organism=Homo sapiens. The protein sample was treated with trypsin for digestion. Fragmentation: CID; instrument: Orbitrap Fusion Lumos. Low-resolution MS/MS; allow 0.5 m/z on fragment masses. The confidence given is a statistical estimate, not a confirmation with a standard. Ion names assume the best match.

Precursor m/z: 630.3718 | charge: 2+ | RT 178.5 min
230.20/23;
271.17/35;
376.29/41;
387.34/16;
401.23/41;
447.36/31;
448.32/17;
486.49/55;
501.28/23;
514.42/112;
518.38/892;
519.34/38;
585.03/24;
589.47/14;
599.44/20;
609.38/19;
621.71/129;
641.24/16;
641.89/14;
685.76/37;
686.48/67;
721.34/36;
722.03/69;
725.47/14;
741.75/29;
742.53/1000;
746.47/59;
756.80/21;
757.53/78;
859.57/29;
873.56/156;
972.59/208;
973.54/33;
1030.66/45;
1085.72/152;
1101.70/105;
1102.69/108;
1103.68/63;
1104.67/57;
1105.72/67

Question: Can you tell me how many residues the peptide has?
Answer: 9 residues in total.

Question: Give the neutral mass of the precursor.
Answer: The neutral mass is 1258.729 Da, from (m/z − 1.00728) × 2.

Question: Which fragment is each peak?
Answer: y2-NH3+ at 271.17, y3+ at 387.34, b2+ at 401.23, a3+ at 486.49, y4-NH3+ at 501.28, b3+ at 514.42, y4+ at 518.38, y4+ 13C at 519.34, b4-H2O+ at 609.38, parent-H2O++ at 621.71, b5-NH3+ at 725.47, b5+ at 742.53, y6+ at 746.47, y7+ at 859.57, b6+ at 873.56, b7+ at 972.59, b8+ at 1085.72

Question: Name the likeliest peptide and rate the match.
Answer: [TMT6plex]-GNILDMVLR
Confidence: near certain

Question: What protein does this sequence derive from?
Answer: Fanconi anemia group I protein (FANCI, Q9NVI1), residues 1291 to 1299.

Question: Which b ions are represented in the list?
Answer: b2, b3, b5, b6, b7 and b8.

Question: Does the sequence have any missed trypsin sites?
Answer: No missed sites.

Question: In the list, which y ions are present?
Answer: y3, y4, y6 and y7.